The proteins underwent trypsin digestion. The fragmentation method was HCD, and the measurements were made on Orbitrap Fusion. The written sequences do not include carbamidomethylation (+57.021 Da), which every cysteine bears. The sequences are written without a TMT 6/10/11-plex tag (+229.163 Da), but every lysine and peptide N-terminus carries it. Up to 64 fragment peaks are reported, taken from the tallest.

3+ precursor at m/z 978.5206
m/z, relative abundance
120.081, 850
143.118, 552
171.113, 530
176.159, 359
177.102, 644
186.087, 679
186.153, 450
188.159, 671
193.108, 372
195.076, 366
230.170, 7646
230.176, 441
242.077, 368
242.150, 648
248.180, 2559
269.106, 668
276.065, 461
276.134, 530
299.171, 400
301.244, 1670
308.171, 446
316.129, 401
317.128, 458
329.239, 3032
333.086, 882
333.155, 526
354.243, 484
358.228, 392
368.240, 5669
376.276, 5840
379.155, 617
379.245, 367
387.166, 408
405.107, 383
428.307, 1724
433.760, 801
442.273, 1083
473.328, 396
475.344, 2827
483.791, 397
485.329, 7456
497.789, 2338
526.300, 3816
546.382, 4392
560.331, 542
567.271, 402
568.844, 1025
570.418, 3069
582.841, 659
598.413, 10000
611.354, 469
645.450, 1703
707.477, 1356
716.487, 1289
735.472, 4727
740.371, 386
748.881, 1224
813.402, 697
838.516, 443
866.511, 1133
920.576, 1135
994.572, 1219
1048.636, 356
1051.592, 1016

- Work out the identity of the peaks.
  376.276,y(1)
475.344,y(2)
546.382,y(3)
645.450,y(4)
716.487,y(5)
920.576,y(7)
1048.636,y(8)
329.239,b(1)
428.307,b(2)
485.329,b(3)
598.413,b(4)
735.472,b(5)
368.240,b(5)^2
866.511,b(6)
433.760,b(6)^2
994.572,b(7)
497.789,b(7)^2
1051.592,b(8)
526.300,b(8)^2
582.841,b(9)^2
611.354,b(10)^2
748.881,b(12)^2
813.402,b(13)^2
740.371,b(12)-NH3^2
301.244,a(1)
570.418,a(4)
707.477,a(5)
838.516,a(6)
143.118,internal GI-CO
171.113,internal GI
186.087,internal QG
242.150,internal LQ
269.106,internal HM
276.065,internal CD
276.134,internal GFA
299.171,internal QGI
308.171,internal GIH
317.128,internal MQG
333.086,internal GCD
333.155,internal QGF
405.107,internal CDE
120.081,immonium F
230.170,intact tag

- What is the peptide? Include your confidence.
  VVGIHMQGIGCDEM[+15.9949]LQGFAVAVK [secure, 99%]

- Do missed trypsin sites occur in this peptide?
  There are none.

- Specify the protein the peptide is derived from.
  Glutathione reductase (Gsr, P70619), residues 376 to 398.

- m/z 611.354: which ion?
  Identity of m/z 611.354: b(10)^2 - the first 10 residues (VVGIHMQGIG), charge 2+.